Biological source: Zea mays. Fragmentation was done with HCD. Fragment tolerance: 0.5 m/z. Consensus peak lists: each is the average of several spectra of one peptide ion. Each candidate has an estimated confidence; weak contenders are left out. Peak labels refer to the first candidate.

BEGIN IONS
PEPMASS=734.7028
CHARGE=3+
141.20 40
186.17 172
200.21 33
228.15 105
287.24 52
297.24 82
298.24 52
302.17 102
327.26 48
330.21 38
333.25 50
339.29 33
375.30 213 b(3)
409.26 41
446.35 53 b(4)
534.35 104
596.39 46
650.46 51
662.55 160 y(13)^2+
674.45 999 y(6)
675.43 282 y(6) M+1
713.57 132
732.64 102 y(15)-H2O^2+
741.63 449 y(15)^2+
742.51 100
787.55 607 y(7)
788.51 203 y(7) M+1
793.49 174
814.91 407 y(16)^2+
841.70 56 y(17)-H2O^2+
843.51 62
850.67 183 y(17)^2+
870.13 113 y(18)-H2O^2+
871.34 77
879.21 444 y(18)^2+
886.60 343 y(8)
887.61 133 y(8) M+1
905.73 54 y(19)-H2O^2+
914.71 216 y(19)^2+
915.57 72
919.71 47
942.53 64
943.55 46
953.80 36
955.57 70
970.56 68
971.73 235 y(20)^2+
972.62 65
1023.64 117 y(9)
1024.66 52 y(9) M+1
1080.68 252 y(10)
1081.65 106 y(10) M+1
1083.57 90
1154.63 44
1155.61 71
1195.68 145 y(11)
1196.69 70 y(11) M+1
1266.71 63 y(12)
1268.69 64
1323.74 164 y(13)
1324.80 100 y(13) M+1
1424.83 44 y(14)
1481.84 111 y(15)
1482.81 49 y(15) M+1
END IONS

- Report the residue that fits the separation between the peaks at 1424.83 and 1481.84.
  The match is glycine (G): gap 57.01, residue mass 57.02.

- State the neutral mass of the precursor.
  2201.087 Da, calculated as (m/z − 1.00728) × 3.

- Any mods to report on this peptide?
  No, none.

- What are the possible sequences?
  FLNAGAFGTGADGHVLPAETTR - 99%

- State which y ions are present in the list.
  y6, y7, y8, y9, y10, y11, y12, y13, y14, y15, y16, y17, y18, y19 and y20.

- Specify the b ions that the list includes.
  b3 and b4.